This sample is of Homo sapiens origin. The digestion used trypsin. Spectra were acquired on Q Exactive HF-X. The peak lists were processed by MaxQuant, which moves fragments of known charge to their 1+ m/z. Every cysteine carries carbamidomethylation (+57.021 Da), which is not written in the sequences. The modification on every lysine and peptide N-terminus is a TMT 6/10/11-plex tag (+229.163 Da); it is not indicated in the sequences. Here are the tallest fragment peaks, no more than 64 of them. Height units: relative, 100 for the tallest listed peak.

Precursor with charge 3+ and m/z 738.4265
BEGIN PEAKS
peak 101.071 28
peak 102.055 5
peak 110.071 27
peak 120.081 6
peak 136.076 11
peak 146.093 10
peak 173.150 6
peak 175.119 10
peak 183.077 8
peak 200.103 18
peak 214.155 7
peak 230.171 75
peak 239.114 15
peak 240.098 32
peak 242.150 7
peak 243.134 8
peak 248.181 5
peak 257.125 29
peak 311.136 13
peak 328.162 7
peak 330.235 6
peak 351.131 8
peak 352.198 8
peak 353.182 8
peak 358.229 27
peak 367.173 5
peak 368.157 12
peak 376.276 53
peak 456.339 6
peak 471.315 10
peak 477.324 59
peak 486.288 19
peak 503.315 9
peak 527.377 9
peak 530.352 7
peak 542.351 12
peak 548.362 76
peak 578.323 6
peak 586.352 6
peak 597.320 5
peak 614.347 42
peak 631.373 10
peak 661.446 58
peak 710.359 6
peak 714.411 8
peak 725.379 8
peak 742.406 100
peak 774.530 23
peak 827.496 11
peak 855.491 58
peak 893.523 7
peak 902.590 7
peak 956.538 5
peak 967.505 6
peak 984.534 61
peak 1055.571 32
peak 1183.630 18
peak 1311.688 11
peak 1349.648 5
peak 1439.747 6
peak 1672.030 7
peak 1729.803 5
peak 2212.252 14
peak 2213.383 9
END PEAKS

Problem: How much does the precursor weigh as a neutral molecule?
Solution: 2212.258 Da = 3 × (m/z − 1.00728).

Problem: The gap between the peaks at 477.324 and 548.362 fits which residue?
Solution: Difference 71.038, in line with alanine (A) (residue mass 71.037).

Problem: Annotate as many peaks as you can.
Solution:
- 101.071: imm. Q
- 102.055: imm. E
- 200.103: internal AQ
- 214.155: internal QI-CO
- 230.171: intact tag
- 242.150: internal QI
- 243.134: internal IE
- 257.125: internal QQ
- 328.162: internal AQQ
- 330.235: a1
- 358.229: b1
- 376.276: y1
- 477.324: y2
- 486.288: b2
- 530.352: y3-H2O
- 548.362: y3
- 586.352: a3
- 597.320: b3-NH3
- 614.347: b3
- 661.446: y4
- 714.411: a4
- 725.379: b4-NH3
- 742.406: b4
- 774.530: y5
- 827.496: a5
- 855.491: b5
- 902.590: y6
- 956.538: a6
- 967.505: b6-NH3
- 984.534: b6
- 1055.571: b7
- 1183.630: b8
- 1311.688: b9
- 1439.747: b10

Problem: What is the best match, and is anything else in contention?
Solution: QQQQIEAQQQLLATK
Certainty: 0.99

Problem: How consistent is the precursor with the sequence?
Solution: The m/z should be 738.4267 in theory, so the error is -0.2 ppm.

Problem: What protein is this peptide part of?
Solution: Apoptosis-stimulating of p53 protein 2 (TP53BP2, Q13625), residues 138 to 152.

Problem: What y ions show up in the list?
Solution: y1, y2, y3, y4, y5 and y6.